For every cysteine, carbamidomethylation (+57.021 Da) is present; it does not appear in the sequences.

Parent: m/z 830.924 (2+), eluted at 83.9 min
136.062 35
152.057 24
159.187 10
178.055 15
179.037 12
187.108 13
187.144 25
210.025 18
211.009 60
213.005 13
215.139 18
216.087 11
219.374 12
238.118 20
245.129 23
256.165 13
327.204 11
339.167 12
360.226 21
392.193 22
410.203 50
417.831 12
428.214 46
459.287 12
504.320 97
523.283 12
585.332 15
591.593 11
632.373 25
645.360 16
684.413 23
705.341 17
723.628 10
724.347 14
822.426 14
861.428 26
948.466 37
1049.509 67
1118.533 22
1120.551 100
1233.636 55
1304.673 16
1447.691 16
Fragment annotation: 360.226 -> y4 | 459.287 -> y5 +V | 645.360 -> y7 +DA | 861.428 -> y9 +SE | 948.466 -> y10 +S | 1049.509 -> y11 +T | 1120.551 -> y12 +A | 1233.636 -> y13 +I | 1304.673 -> y14 +A | 428.214 -> b5 | 238.118 -> b3-H2O | 339.167 -> b4-H2O | 410.203 -> b5-H2O | 523.283 -> b6-H2O | 256.165 -> internal-AIA
Proposed sequence: TGPTAIATSSEDAVAAAK [near certain]
Modifications: none; Molecular formula: C69H117N19O28; Monoisotopic mass: 1659.8315 Da; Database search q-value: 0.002; Measured neutral mass: 1659.833 Da; Order taken from the database: T1-T4, S10-E11, D12-A13, A15-K18

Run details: Species: Staphylococcus aureus. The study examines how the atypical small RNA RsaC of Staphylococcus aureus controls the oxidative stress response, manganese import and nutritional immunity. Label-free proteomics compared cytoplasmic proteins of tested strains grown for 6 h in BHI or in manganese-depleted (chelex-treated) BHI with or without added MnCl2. Cleavage enzyme: trypsin.